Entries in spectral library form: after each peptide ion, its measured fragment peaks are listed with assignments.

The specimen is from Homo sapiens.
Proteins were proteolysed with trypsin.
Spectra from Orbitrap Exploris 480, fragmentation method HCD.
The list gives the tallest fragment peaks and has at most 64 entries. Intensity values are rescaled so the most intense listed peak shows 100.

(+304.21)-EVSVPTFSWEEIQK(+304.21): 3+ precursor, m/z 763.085
BEGIN PEAKS
110.071: 5
120.081: 41 [F immonium]
136.076: 4
159.092: 67 [W immonium]
170.060: 4
171.113: 7 [PT-CO internal]
175.119: 4
181.097: 15 [PT-H2O internal]
187.086: 3
197.128: 4 [VP internal]
199.108: 11 [PT internal]
215.139: 4
230.170: 15
231.097: 3 [EE-CO internal]
235.108: 3 [FS internal]
241.082: 4 [EE-H2O internal]
246.124: 8 [SW-CO internal]
259.092: 7 [EE internal]
274.119: 11 [SW internal]
281.188: 4
281.680: 3 [y2-NH3++]
299.103: 5
305.214: 11 [whole tag]
316.129: 7 [WE internal]
328.166: 6 [PTF-H2O internal]
346.176: 4 [PTF internal]
351.211: 3
388.288: 7
403.160: 4 [SWE internal]
406.262: 3 [a1+]
415.198: 13
428.144: 3
433.208: 6 [PTFS internal]
433.274: 4
434.257: 16 [b1+]
445.171: 4 [WEE internal]
450.317: 4
451.320: 53 [y1+]
505.330: 4 [a2+]
533.325: 19 [b2+]
546.358: 4
561.370: 6 [y2-H2O+]
562.351: 18 [y2-NH3+]
579.378: 44 [y2+]
602.347: 19 [b3-H2O+]
620.357: 57 [b3+]
660.351: 3
673.421: 4
691.430: 20 [a4+]
692.466: 15 [y3+]
701.415: 28 [b4-H2O+]
718.424: 6
719.426: 100 [b4+]
803.496: 3 [y4-H2O+]
821.505: 13 [y4+]
899.516: 13 [b6-H2O+]
917.526: 13 [b6+]
932.530: 3 [y5-H2O+]
933.522: 3 [y5-NH3+]
950.549: 7 [y5+]
1046.589: 3 [b7-H2O+]
1064.595: 5 [b7+]
1133.617: 14 [b8-H2O+]
1151.627: 9 [b8+]
END PEAKS
How sure: 0.99

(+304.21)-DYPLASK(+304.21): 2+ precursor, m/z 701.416
BEGIN PEAKS
110.071: 100
136.076: 20 [Y immonium]
157.097: 9
159.092: 9
173.150: 10
175.119: 21
179.092: 5
185.092: 7
211.144: 4
225.098: 8
230.170: 76
240.098: 4
241.082: 4
248.194: 8
258.108: 5
269.107: 5
282.180: 6 [PLA internal]
288.203: 5
305.214: 37 [whole tag]
322.241: 8
323.224: 7
348.256: 7
369.261: 5
383.235: 4
388.288: 14
420.241: 87 [b1+]
451.320: 35 [y1+]
463.300: 6
489.335: 8
491.295: 12
505.366: 7
538.352: 36 [y2+]
555.310: 21 [a2+]
582.397: 4
583.305: 38 [b2+]
592.342: 5
602.422: 4
609.389: 25 [y3+]
619.335: 5
620.336: 37
635.353: 5
652.396: 6
663.404: 5
664.408: 9
680.358: 13 [b3+]
722.473: 8 [y4+]
755.405: 13
765.447: 10 [a4+]
781.440: 5
783.401: 43
793.441: 21 [b4+]
819.525: 34 [y5+]
827.471: 6
864.477: 13 [b5+]
868.467: 5
886.445: 9
914.440: 30
951.511: 5 [b6+]
965.520: 10
982.589: 15 [y6+]
1244.695: 12
1245.705: 14
1246.706: 29
1337.687: 4
END PEAKS
How sure: 0.99

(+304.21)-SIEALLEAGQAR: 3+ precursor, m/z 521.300
BEGIN PEAKS
110.071: 2
112.087: 3 [R-NH3 immonium]
114.066: 2
115.087: 2
116.071: 3
120.081: 2
136.076: 2
155.082: 3
157.133: 3
158.092: 8 [y1-NH3+]
173.092: 3 [EA-CO internal]
175.119: 20 [y1+]
183.076: 4 [EA-H2O internal]
186.087: 9 [GQ internal]
199.180: 5 [LL-CO internal]
201.087: 3 [EA internal]
212.103: 2
215.139: 8 [IE-CO internal]
227.175: 2 [LL internal]
229.129: 10 [y2-NH3+]
230.170: 6
240.098: 2
243.134: 8 [IE internal]
246.156: 7 [y2+]
257.124: 12 [AGQ internal]
305.214: 4 [whole tag]
317.690: 5
328.161: 3 [AGQA internal]
339.177: 3
340.161: 3
353.209: 3
357.188: 3 [y3-NH3+]
368.156: 3
374.215: 3 [y3+]
374.236: 3
386.166: 2 [EAGQ internal]
392.246: 21 [b1+]
396.199: 2
397.183: 5
414.210: 6 [y4-NH3+]
431.236: 30 [y4+]
434.257: 4
477.335: 6 [a2+]
485.246: 5 [y5-NH3+]
487.320: 3 [b2-H2O+]
493.293: 2
502.273: 54 [y5+]
505.331: 25 [b2+]
606.378: 6 [a3+]
613.305: 9 [y6-H2O+]
614.289: 2 [y6-NH3+]
631.316: 60 [y6+]
633.370: 5
634.373: 82 [b3+]
677.415: 10 [a4+]
687.402: 2 [b4-H2O+]
704.408: 8
705.410: 100 [b4+]
744.400: 34 [y7+]
790.499: 5 [a5+]
817.492: 2
818.494: 33 [b5+]
857.482: 5 [y8+]
928.522: 2 [y9+]
END PEAKS
How sure: 0.99

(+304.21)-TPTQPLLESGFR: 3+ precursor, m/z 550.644
BEGIN PEAKS
110.071: 7
112.087: 3 [R-NH3 immonium]
115.087: 3
120.081: 13 [F immonium]
136.076: 5
158.092: 7 [y1-NH3+]
171.113: 3
175.119: 20 [y1+]
177.102: 2
181.097: 12
183.149: 33 [PL-CO internal]
189.637: 2
199.181: 2
200.139: 2
211.144: 22 [PL internal]
212.103: 4
215.139: 2 [LE-CO internal]
230.170: 12
238.164: 7
243.134: 3 [LE internal]
248.194: 2
279.682: 12
293.680: 16
302.193: 6
305.161: 5 [y2-NH3+]
305.214: 12 [whole tag]
309.156: 3
323.225: 5
325.186: 2
357.709: 5
362.183: 3 [y3-NH3+]
362.236: 9
362.272: 2
378.267: 7 [a1+]
379.209: 5 [y3+]
388.252: 9
405.259: 5
406.262: 100 [b1+]
418.299: 6
449.214: 5 [y4-NH3+]
451.320: 10
453.269: 2 [PLLE internal]
466.241: 24 [y4+]
531.383: 4
560.337: 6
576.368: 4 [a3+]
577.274: 3 [y5-H2O+]
578.254: 3 [y5-NH3+]
586.352: 29 [b3-H2O+]
595.283: 22 [y5+]
604.362: 17 [b3+]
621.389: 3
690.359: 2 [y6-H2O+]
704.426: 6 [a4+]
708.368: 44 [y6+]
714.411: 4 [b4-H2O+]
732.421: 23 [b4+]
821.451: 18 [y7+]
900.495: 3 [y8-H2O+]
901.483: 3 [y8-NH3+]
918.504: 51 [y8+]
943.559: 2
944.562: 3
1029.537: 4 [y9-NH3+]
END PEAKS
How sure: 0.99

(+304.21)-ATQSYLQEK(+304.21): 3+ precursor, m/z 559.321
BEGIN PEAKS
110.071: 5
119.049: 4
120.081: 3
136.076: 100 [Y immonium]
173.149: 3
175.119: 4
181.061: 3
195.076: 3
198.087: 4
213.087: 3
223.108: 5
225.123: 2
226.163: 2 [y1++]
230.113: 3 [TQ internal]
230.148: 5
230.170: 13
238.661: 3
240.098: 2 [QE-H2O internal]
241.082: 3
242.150: 4 [LQ internal]
249.160: 3
258.108: 2 [QE internal]
281.680: 3 [y2-H2O++]
294.177: 5
299.135: 2
303.183: 2
305.214: 11 [whole tag]
320.174: 2
323.224: 2
328.688: 4
337.194: 2
337.693: 15
345.709: 8 [y3-H2O++]
346.699: 2
348.256: 4 [a1+]
376.251: 22 [b1+]
388.288: 3
433.274: 2
451.320: 41 [y1+]
459.288: 8 [b2-H2O+]
477.299: 19 [b2+]
494.326: 5
513.312: 2
562.353: 5 [y2-H2O+]
577.362: 4 [a3+]
580.362: 27 [y2+]
587.347: 4 [b3-H2O+]
605.358: 23 [b3+]
664.395: 7 [a4+]
673.380: 2
674.379: 36 [b4-H2O+]
690.411: 4 [y3-H2O+]
691.393: 14 [y3-NH3+]
692.390: 47 [b4+]
708.421: 11 [y3+]
760.936: 3
761.436: 4
761.936: 4
809.448: 2
821.504: 5 [y4+]
827.458: 9 [a5+]
837.443: 6 [b5-H2O+]
855.453: 15 [b5+]
968.534: 2 [b6+]
END PEAKS
How sure: 0.99

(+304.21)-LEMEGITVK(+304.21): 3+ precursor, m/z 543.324
BEGIN PEAKS
110.071: 5
120.081: 4
136.076: 3
143.118: 13 [GI-CO internal]
155.081: 3
155.118: 2
159.092: 7
169.061: 2 [EG-H2O internal]
169.134: 5
170.060: 3
171.113: 3 [GI internal]
173.128: 32 [TV-CO internal]
173.149: 2
175.119: 2
187.071: 4 [EG internal]
197.129: 2 [IT-H2O internal]
201.123: 6 [TV internal]
215.139: 8 [IT internal]
230.170: 17
243.134: 2
254.150: 8 [GIT-H2O internal]
261.090: 4 [EM internal]
272.160: 5 [GIT internal]
285.087: 5
302.114: 7
305.214: 12 [whole tag]
370.176: 2
376.288: 2
388.287: 4
390.304: 7 [a1+]
404.282: 5
418.298: 23 [b1+]
450.316: 5
451.320: 100 [y1+]
517.366: 2
519.346: 5 [a2+]
538.352: 7
546.337: 3
547.341: 58 [b2+]
548.300: 4
549.384: 2
550.388: 32 [y2+]
591.342: 2
619.337: 8
632.394: 4
633.392: 4
650.386: 5 [a3+]
650.432: 2
651.436: 33 [y3+]
660.371: 4 [b3-H2O+]
677.376: 2
678.382: 38 [b3+]
732.420: 5
733.426: 6
779.429: 7 [a4+]
807.424: 26 [b4+]
836.450: 2 [a5+]
846.436: 3 [b5-H2O+]
863.445: 4
864.445: 61 [b5+]
888.520: 4
949.533: 2 [a6+]
977.530: 3 [b6+]
1060.567: 4 [b7-H2O+]
END PEAKS
How sure: 0.99